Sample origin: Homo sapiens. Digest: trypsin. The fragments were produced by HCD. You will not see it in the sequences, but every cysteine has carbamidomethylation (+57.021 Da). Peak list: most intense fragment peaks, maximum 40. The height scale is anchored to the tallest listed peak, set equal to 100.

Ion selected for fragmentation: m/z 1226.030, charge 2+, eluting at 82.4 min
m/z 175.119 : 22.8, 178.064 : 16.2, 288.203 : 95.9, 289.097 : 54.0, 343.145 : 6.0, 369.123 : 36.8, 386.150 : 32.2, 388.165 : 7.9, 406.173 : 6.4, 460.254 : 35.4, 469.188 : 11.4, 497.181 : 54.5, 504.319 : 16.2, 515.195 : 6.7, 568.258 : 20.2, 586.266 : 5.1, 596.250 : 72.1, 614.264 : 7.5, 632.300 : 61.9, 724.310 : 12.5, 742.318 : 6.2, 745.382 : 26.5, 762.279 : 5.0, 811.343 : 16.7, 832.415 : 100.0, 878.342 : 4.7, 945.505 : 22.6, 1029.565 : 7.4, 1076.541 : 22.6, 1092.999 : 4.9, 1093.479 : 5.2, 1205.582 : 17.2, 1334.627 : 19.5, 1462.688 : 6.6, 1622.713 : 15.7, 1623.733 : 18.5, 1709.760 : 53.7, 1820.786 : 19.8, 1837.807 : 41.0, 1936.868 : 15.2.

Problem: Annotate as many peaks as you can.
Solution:
175.119	y1
288.203	y2
289.097	int CQ
369.123	b3-H2O
386.150	int PCQ
388.165	int CQV
460.254	y4
497.181	b4-H2O
515.195	b4
586.266	a5
596.250	b5-H2O
614.264	b5
632.300	y6
724.310	b6-H2O
742.318	b6
745.382	y7
811.343	b7-H2O
832.415	y8
945.505	y9
1076.541	y10
1205.582	y11
1334.627	y12
1462.688	y13
1622.713	y14
1709.760	y15
1820.786	y16-NH3
1837.807	y16
1936.868	y17

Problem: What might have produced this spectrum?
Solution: EPCQVQSCQEEMISLGDGDIR [very high]

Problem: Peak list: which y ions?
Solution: y1, y2, y4, y6, y7, y8, y9, y10, y11, y12, y13, y14, y15, y16 and y17.

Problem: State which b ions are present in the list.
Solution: b4, b5 and b6.

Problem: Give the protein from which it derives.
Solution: Condensin complex subunit 2 (NCAPH, Q15003), residues 395 to 415.

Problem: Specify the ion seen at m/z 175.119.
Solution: The ion y1 accounts for m/z 175.119: the last residue (R), charge 1+.